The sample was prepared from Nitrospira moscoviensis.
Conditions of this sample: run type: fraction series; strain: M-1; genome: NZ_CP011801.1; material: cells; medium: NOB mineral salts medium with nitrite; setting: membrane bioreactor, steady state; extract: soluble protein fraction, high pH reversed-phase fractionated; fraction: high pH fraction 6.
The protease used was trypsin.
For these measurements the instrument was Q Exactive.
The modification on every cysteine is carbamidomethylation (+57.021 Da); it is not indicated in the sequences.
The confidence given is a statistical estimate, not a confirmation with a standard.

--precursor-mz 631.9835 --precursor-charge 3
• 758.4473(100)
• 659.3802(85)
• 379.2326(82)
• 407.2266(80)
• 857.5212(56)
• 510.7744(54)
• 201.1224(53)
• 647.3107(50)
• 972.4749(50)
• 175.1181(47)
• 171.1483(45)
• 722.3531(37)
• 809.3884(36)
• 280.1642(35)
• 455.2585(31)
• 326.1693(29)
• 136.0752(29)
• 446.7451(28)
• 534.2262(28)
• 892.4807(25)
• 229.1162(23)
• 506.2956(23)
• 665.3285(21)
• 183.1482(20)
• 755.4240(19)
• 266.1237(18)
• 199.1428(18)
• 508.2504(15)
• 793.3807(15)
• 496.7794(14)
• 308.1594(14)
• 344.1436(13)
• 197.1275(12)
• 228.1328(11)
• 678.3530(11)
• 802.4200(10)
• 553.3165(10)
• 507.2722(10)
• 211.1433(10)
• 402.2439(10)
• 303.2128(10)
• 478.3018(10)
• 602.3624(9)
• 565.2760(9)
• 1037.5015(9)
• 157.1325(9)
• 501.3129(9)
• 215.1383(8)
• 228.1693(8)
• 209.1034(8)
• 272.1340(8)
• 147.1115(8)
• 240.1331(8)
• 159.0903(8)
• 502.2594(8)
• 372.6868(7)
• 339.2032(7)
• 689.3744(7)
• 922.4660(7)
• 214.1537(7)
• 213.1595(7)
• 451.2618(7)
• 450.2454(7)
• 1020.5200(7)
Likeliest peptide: DRFDLPLDLSGGTGFQR
Assignment confidence: near certain
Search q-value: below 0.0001
From protein: Methylated-DNA--protein-cysteine methyltransferase (ogt, A0A0K2GK77)
Location: 77-93
Precursor neutral mass: 1892.929 Da
Order not shown by the fragments: D1-R2, F3-D4, G12-T13, F15-Q16
Peak assignments: 175.1181 (y1), 272.1340 (b2), 326.1693 (internal DLP), 372.6868 (b6++), 450.2454 (y3), 507.2722 (y4), 534.2262 (b4), 647.3107 (b5), 665.3285 (y6), 722.3531 (y7), 809.3884 (y8), 922.4660 (y9), 972.4749 (b8), 1037.5015 (y10)